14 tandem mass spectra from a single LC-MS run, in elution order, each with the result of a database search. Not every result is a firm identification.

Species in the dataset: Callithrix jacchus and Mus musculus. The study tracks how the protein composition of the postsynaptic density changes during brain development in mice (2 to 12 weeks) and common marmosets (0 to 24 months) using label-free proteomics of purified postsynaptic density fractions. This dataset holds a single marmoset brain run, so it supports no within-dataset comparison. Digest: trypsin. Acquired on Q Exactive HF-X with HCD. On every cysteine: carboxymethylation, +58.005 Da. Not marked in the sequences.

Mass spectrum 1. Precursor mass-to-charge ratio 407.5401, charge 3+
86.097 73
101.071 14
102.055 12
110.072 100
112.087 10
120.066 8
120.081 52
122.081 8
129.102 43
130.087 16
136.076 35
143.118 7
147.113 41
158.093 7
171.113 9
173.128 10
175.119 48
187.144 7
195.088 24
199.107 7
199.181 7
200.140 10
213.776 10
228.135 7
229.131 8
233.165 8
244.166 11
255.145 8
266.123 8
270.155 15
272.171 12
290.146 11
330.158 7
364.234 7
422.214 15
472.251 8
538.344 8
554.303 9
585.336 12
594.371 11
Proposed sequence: RGTTVQLECR 0.60
Neutral mass: 1219.598 Da
Peak identities:
ion	m/z
L/I immonium	86.097
Q immonium	101.071
E immonium	102.055
R-NH3 immonium	112.087
b3 2+	158.093
y1	175.119

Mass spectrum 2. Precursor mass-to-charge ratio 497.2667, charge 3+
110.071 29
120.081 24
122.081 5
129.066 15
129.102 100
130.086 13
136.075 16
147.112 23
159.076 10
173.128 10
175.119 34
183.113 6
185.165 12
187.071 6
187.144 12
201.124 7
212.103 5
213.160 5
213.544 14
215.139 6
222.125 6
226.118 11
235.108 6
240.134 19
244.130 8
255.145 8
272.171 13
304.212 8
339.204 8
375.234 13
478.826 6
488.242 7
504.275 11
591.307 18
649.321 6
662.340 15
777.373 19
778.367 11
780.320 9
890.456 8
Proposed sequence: EKVDKLDASESLR 0.99
Modified residues: none
Mass error: -0.1 ppm
Cleavages seen: 7 of 12
Protein's organism: Callithrix jacchus
Neutral mass: 1488.778 Da
Peak identities:
ion	m/z
y1	175.119
b2-H2O	240.134
y4-NH3 2+	244.130
b3-H2O	339.204
y3	375.234
y4	504.275
y5	591.307
y6	662.340
y7	777.373
y8	890.456

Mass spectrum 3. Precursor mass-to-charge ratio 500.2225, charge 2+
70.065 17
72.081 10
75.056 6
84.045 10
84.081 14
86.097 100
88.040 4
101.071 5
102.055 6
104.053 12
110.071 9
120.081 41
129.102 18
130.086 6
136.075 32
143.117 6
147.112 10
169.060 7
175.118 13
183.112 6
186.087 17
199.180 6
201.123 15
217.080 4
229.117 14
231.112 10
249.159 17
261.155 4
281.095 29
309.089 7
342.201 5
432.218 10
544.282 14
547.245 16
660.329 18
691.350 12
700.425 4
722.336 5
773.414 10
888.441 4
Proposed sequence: CFFGASPGR 0.90
Modified residues: only the fixed ones
Mass error: +2.4 ppm
Cleavages seen: 3 of 8
Neutral mass: 998.430 Da
Peak identities:
ion	m/z
P immonium	70.065
F immonium	120.081
y1	175.118
a2	281.095
b2	309.089
y6	544.282
y7	691.350

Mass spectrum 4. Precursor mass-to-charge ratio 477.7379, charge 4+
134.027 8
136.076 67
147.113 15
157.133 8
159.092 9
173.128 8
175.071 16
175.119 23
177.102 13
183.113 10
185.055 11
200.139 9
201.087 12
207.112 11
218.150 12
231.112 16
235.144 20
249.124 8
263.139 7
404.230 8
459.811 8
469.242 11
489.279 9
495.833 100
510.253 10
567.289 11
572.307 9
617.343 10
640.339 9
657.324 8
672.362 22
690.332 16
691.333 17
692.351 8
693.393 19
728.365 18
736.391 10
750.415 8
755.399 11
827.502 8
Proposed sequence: DSAYQSIAHYRPVSASR 0.90
Modified residues: none
Mass error: -3.2 ppm
Cleavages seen: 4 of 16
Protein's organism: Callithrix jacchus
Neutral mass: 1906.922 Da
Peak identities:
ion	m/z
Y immonium	136.076
a2	175.071
y1	175.119
b2-H2O	185.055
y10 2+	572.307
y12 2+	672.362
y13 2+	736.391

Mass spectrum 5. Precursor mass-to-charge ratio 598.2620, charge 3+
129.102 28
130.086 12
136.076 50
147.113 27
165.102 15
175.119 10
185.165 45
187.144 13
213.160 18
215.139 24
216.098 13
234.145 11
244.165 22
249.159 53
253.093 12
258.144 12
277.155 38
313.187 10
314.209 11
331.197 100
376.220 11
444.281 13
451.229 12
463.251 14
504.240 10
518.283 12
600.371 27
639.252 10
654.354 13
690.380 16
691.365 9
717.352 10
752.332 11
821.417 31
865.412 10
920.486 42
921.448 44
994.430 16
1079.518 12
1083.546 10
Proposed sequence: NEECDHTQFLIEEK 0.60
Neutral mass: 1791.764 Da
Peak identities:
ion	m/z
y1-H2O	129.102
y1-NH3	130.086
y1	147.113
a2	216.098
y2-H2O	258.144
y4	518.283
Apparently also in the isolation window: LVTPHGESEQIGVIPSK [z=3] - b2 213.160, y2 234.145, b3 314.209, y3 331.197, y4 444.281, y6 600.371, b8 821.417

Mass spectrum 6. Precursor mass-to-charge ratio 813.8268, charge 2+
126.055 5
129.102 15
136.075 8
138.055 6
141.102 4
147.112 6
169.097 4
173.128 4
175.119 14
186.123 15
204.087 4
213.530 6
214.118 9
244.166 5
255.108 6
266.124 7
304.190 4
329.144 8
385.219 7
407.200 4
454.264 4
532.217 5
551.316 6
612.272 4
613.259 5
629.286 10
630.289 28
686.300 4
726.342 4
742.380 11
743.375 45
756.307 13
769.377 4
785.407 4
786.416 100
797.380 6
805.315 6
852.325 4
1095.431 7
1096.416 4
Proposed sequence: DRMEGWCQQMER 0.90
Modified residues: only the fixed ones
Mass error: +0.3 ppm
Cleavages seen: 4 of 11
Protein's organism: Callithrix jacchus
Neutral mass: 1625.639 Da
Peak identities:
ion	m/z
y1	175.119
b2-NH3	255.108
b4	532.217
y11 2+	756.307
precursor-NH3 2+	805.315
y6	852.325
y8	1095.431

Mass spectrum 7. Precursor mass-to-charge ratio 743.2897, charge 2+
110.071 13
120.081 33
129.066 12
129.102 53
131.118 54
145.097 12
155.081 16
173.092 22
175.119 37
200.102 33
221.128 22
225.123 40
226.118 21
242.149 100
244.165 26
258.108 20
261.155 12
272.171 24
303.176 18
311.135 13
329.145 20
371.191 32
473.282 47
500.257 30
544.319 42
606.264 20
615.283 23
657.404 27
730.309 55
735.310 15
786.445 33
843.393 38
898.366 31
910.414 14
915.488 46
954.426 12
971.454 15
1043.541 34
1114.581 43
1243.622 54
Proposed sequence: NDDGWYEGVCNR 0.90
Modified residues: only the fixed ones
Mass error: +1.5 ppm
Cleavages seen: 4 of 11
Protein's organism: Callithrix jacchus
Neutral mass: 1484.565 Da
Peak identities:
ion	m/z
y1	175.119
y5	606.264
y6	735.310
y7	898.366
Apparently also in the isolation window: LQEAQEELAGLQR [z=2] - b2 242.149, y2 303.176, b3 371.191, y4 473.282, y5 544.319, y6 657.404, y7 786.445, y8 915.488, y9 1043.541, y10 1114.581, y11 1243.622

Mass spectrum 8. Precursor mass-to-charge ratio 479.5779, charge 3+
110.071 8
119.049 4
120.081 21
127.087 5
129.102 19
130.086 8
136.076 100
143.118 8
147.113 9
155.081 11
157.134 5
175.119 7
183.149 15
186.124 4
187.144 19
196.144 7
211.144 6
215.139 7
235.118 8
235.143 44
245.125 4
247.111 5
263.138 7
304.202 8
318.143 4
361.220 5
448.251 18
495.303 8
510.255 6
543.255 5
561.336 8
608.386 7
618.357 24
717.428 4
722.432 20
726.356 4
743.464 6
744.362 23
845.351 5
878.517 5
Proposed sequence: YVYGPLPHTFDK 0.90
Modified residues: none
Mass error: -1.2 ppm
Cleavages seen: 4 of 11
Protein's organism: Callithrix jacchus
Neutral mass: 1435.712 Da
Peak identities:
ion	m/z
H immonium	110.071
F immonium	120.081
int GP-CO	127.087
y1-H2O	129.102
y1-NH3	130.086
Y immonium	136.076
y1	147.113
int GP	155.081
int PL-CO	183.149
int PL	211.144
int PH	235.118
a2	235.143
b2-H2O	245.125
b2	263.138
int YGP	318.143
y4	510.255
y6-H2O	726.356
y6	744.362

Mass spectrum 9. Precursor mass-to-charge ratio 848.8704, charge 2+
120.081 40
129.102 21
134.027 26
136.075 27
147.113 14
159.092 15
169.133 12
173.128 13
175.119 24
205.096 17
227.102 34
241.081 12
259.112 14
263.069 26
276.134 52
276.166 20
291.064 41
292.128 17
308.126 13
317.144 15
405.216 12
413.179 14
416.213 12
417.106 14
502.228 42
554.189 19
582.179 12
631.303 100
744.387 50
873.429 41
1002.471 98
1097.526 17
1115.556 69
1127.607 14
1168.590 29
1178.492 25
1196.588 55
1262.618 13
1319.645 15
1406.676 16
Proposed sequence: CESGFIEELPEETR 0.99
Modified residues: only the fixed ones
Mass error: -2.1 ppm
Cleavages seen: 10 of 13
Neutral mass: 1695.726 Da
Peak identities:
ion	m/z
F immonium	120.081
a1	134.027
y1	175.119
int GF	205.096
int PE	227.102
a2	263.069
y2	276.166
b2	291.064
int SGF	292.128
b4-H2O	417.106
a5	554.189
b5	582.179
y5	631.303
y6	744.387
y7	873.429
y8	1002.471
y9	1115.556
y10	1262.618
y11	1319.645
y12	1406.676

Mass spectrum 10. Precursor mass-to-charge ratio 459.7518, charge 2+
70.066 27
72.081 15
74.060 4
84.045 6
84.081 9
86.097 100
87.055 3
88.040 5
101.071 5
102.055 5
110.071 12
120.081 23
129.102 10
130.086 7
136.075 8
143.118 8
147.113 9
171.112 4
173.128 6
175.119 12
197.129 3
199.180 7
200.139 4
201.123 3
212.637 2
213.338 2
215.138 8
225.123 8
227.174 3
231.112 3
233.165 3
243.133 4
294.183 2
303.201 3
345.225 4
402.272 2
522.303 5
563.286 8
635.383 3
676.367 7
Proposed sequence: [Acetyl]-SLLCVGVK 0.99
Modified residues: acetylation on the N-terminus
Mass error: -0.2 ppm
Cleavages seen: 5 of 7
Neutral mass: 917.489 Da
Peak identities:
ion	m/z
V immonium	72.081
K-NH3 immonium	84.081
L/I immonium	86.097
a1	102.055
y1-H2O	129.102
y1-NH3	130.086
y1	147.113
int LL-CO	199.180
a2	215.138
b2-H2O	225.123
int LL	227.174
b2	243.133
y3	303.201
y4	402.272
y5	563.286
y6	676.367

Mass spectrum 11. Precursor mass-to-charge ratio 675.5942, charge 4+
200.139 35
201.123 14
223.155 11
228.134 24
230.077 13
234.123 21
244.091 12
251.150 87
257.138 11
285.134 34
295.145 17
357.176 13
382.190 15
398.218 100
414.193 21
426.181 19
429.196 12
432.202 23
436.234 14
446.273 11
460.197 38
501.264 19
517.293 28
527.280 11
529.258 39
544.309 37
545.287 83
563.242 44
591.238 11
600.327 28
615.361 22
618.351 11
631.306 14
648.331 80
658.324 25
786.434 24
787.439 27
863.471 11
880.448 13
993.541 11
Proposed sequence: NIADLMTQAGVEELEGENKIPATQK 0.60
Neutral mass: 2698.348 Da
Peak identities:
ion	m/z
a2	200.139
b2	228.134
b4	414.193
b5	527.280
y5	544.309
b6	658.324

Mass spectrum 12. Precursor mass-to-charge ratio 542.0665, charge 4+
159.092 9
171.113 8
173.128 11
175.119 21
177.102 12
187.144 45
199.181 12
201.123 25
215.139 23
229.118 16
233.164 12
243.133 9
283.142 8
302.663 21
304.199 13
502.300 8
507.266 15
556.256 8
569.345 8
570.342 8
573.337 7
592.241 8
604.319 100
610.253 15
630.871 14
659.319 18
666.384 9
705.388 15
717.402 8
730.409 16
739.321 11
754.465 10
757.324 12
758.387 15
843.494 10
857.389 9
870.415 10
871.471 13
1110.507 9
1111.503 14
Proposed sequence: KVLGDIHTTLLSAVIPNAFR 0.60
Neutral mass: 2164.237 Da
Peak identities:
ion	m/z
y1	175.119
y5 2+	302.663
y4	507.266
y5	604.319
b12-H2O 2+	630.871
b13-H2O 2+	666.384
y6	717.402

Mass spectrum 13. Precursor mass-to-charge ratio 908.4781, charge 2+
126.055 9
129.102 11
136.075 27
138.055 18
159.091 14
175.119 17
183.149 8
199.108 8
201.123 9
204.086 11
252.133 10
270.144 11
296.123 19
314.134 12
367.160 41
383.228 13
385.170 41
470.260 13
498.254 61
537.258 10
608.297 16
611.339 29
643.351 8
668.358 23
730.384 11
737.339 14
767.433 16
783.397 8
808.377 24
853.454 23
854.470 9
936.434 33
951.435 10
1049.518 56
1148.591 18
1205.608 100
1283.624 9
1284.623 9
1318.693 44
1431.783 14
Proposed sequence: DPTALLGVLQAEASSTSR 0.99
Modified residues: none
Mass error: +2.3 ppm
Cleavages seen: 12 of 17
Protein's organism: Callithrix jacchus
Neutral mass: 1814.942 Da
Peak identities:
ion	m/z
y1	175.119
int PT	199.108
int PTA-H2O	252.133
int PTA	270.144
b3-H2O	296.123
b3	314.134
b4-H2O	367.160
int PTAL	383.228
b4	385.170
a5	470.260
b5	498.254
y5	537.258
y6	608.297
b6	611.339
b7	668.358
y7	737.339
b8	767.433
y8	808.377
y9	936.434
y10	1049.518
y11	1148.591
y12	1205.608
y13	1318.693
y14	1431.783

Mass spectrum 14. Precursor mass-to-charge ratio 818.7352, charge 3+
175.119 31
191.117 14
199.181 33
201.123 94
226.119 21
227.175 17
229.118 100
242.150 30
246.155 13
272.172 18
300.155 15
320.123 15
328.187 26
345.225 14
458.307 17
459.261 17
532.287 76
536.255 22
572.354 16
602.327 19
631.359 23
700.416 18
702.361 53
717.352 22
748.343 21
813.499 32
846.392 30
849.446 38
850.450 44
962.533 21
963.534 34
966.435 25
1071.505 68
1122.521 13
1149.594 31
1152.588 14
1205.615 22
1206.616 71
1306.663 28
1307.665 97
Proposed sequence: ALGPQELLWM[Oxidation]LDPQEDGGEALR 0.90
Modified residues: oxidation on M10
Mass error: -2.4 ppm
Cleavages seen: 6 of 21
Neutral mass: 2453.184 Da
Peak identities:
ion	m/z
y1	175.119
b3	242.150
y10 2+	536.255
y6	602.327
y7	717.352
y8	846.392
y10	1071.505